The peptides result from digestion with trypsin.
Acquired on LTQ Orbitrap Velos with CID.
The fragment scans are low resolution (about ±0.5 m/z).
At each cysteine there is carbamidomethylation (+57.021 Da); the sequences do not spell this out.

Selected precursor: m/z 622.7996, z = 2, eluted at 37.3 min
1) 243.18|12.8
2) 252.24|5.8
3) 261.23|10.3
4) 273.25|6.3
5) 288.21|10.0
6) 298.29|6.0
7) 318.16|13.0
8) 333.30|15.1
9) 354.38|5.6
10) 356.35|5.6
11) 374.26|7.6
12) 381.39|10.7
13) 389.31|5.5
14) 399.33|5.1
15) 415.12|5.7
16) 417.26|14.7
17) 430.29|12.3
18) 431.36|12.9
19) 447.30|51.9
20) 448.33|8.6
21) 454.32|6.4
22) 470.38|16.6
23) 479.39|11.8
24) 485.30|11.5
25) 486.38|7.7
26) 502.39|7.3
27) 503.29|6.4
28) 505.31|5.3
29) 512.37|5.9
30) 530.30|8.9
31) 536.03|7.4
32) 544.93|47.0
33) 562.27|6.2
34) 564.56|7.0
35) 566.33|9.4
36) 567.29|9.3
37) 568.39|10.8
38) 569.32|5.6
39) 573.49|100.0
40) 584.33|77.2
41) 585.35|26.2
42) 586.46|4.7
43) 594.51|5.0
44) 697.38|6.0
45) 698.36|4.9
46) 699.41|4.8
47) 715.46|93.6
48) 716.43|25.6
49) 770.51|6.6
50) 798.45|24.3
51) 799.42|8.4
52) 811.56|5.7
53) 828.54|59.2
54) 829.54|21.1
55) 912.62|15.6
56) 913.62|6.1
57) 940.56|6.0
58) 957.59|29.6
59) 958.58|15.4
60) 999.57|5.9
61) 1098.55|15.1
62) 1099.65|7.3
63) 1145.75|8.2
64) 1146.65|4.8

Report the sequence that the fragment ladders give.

Taking the precursor at m/z 622.7996 with its charge of 2+, we get a neutral mass of 1243.585 Da.

For the y series, read from the C-terminus and start from water plus a proton (19.018):
y2 333.30: +314.28 = a mass that would fit K/Q + W
y3 447.30: +114.00 = N
y4 584.33: +137.03 = H
y5 715.46: +131.13 = M
y6 828.54: +113.08 = L/I
y7 957.59: +129.05 = E
y9 1145.75: +188.16 = a mass that would fit G + M, or S + T
Subtract the last y ion from the whole peptide (MH+): 98.84 = V

b series, read from the N-terminus, starting from a proton (1.007):
b(n) 288.21: +287.20 = a mass that would fit M + R, or T + W
b(n) 417.26: +129.05 = E
b(n) 530.30: +113.04 = L/I
b(n) 798.45: +268.15 = a mass that would fit H + M
b(n) 912.62: +114.17 = N
b(n) 1098.55: +185.93 = W
How far from the last b ion to MH+ minus water? 128.03 = K/Q

Partial sequence: V[gap 188.16]ELMHNW(K/Q). L = Leu or Ile.

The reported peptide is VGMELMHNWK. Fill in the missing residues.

Gap 188.16 -> GM (188.062)
The peptide's calculated mass is 1243.584 Da.

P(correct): 0.99
Peak assignments: 573.49: y_9++; 715.46: y_5+; 584.33: y_4+; 828.54: y_6+; 447.30: y_3+; 544.93: y_8++; 957.59: y_7+; 585.35: y_4+ isotope; 716.43: y_5+ isotope; 798.45: b_7+; 829.54: y_6+ isotope; 470.38: y_7-H2O++; 912.62: b_8+; 958.58: y_7+ isotope; 1098.55: b_9+; 333.30: y_2+; 417.26: b_4+; 430.29: y_3-NH3+; 479.39: y_7++; 288.21: b_3+; 566.33: y_4-H2O+; 530.30: b_5+; 448.33: y_3+ isotope; 799.42: b_7+ isotope; 1145.75: y_9+; 1099.65: b_9+ isotope; 502.39: a_5+; 770.51: a_7+; 913.62: b_8+ isotope; 697.38: y_5-H2O+; 940.56: y_7-NH3+; 512.37: b_5-H2O+; 811.56: y_6-NH3+; 389.31: a_4+; 399.33: b_4-H2O+; 1146.65: y_9+ isotope